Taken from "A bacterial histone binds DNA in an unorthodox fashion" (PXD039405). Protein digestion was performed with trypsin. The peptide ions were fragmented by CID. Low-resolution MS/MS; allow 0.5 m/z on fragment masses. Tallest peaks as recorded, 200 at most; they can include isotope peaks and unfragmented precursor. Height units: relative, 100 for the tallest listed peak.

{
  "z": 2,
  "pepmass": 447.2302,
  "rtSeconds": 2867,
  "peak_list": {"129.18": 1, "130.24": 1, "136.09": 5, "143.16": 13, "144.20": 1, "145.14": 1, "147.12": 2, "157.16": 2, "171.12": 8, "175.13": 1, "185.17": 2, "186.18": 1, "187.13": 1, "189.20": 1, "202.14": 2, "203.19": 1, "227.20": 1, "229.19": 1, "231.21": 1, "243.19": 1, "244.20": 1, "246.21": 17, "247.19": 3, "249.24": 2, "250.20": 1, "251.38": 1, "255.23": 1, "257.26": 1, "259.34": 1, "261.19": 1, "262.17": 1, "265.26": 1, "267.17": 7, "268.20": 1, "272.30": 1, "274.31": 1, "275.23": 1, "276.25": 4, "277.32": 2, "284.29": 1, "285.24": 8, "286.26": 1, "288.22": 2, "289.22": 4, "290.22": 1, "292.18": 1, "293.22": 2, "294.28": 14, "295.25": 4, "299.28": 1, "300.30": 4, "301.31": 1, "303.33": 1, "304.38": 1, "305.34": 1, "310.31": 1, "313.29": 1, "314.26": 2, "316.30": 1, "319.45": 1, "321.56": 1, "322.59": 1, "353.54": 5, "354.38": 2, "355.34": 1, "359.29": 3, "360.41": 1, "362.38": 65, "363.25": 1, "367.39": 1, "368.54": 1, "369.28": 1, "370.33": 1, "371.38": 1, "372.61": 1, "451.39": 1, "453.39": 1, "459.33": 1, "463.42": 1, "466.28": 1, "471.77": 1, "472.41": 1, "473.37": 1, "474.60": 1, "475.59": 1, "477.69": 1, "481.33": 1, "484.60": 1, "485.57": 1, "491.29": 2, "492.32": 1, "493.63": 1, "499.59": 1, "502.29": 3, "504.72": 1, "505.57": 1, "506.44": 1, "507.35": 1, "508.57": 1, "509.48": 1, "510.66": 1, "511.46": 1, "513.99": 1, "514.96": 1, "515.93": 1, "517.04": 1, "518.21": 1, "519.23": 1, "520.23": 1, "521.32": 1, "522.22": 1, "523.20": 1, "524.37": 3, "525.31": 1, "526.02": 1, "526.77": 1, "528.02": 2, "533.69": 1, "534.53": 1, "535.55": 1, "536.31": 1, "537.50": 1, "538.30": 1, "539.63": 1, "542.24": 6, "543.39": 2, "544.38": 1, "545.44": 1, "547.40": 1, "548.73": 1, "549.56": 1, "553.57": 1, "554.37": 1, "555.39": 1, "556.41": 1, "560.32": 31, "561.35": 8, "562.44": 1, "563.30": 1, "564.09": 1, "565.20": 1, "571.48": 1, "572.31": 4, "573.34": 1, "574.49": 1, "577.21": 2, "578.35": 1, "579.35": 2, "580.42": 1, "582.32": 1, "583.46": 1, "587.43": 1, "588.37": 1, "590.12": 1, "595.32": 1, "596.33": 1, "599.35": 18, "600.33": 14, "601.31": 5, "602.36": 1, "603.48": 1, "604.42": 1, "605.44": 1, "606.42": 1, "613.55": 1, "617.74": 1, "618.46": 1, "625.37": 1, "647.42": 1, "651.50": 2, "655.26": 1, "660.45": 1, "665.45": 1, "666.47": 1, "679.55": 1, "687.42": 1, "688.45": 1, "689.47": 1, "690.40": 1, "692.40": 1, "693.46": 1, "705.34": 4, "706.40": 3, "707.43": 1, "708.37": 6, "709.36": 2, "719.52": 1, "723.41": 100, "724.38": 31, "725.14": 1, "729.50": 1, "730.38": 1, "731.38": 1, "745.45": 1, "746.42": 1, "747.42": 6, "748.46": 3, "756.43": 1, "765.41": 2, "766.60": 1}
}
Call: GLYEHFK (85%) or none of these (15%)
Modified residues: none
Calculated monoisotopic mass: 892.4443 Da
Error: +1.7 ppm
Bond coverage: 4 of 6
Organism: Bdellovibrio bacteriovorus
Precursor neutral mass: 892.446 Da
Residues whose order the peaks leave open: G1-L2, E4-H5
Marked peaks: 136.09 immonium Y, 143.16 a2, 147.12 y1, 171.12 b2, 276.25 y2-18, 294.28 y2, 362.38 y5(2+), 542.24 y4-18, 560.32 y4, 561.35 y4 iso1, 572.31 a5, 705.34 y5-18, 723.41 y5, 724.38 y5 iso1, 747.42 b6, 748.46 b6 iso1